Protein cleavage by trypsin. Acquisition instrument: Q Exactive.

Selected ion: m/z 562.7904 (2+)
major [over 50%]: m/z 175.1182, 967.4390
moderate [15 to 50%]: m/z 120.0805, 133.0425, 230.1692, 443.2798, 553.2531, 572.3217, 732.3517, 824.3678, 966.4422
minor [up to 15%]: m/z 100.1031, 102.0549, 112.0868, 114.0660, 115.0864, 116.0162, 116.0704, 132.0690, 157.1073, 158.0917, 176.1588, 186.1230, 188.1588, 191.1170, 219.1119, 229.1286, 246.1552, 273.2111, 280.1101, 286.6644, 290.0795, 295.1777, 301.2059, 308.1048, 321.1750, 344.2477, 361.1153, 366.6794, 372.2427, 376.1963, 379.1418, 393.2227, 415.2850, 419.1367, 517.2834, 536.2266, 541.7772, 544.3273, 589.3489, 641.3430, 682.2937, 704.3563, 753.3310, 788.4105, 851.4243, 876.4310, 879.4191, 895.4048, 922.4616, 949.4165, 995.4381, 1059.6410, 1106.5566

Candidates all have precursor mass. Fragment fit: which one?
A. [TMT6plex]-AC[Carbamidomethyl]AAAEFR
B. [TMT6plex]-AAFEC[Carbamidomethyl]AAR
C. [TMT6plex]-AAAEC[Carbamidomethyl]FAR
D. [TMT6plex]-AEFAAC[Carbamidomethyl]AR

Answer: C, [TMT6plex]-AAAEC[Carbamidomethyl]FAR. Matches (b and y ions) = 3 for A, 7 for B, 13 for C and 5 for D.

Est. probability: 0.99
Peak annotations: 102.0549: E immonium, 112.0868: R-NH3 immonium, 120.0805: F immonium, 133.0425: C(cam) immonium, 157.1073: y1-H2O, 158.0917: y1-NH3, 175.1182: y1, 191.1170: internal FA-CO, 219.1119: internal FA, 229.1286: y2-NH3, 230.1692: whole tag, 246.1552: y2, 273.2111: a1, 280.1101: internal C[Carbamidomethyl]F-CO, 290.0795: internal EC[Carbamidomethyl], 301.2059: b1, 308.1048: internal C[Carbamidomethyl]F, 344.2477: a2, 361.1153: internal AEC[Carbamidomethyl], 372.2427: b2, 376.1963: y3-NH3, 379.1418: internal C[Carbamidomethyl]FA, 393.2227: y3, 415.2850: a3, 443.2798: b3, 536.2266: y4-NH3, 544.3273: a4, 553.2531: y4, 572.3217: b4, 682.2937: y5, 704.3563: a5, 732.3517: b5, 753.3310: y6, 824.3678: y7, 851.4243: a6, 879.4191: b6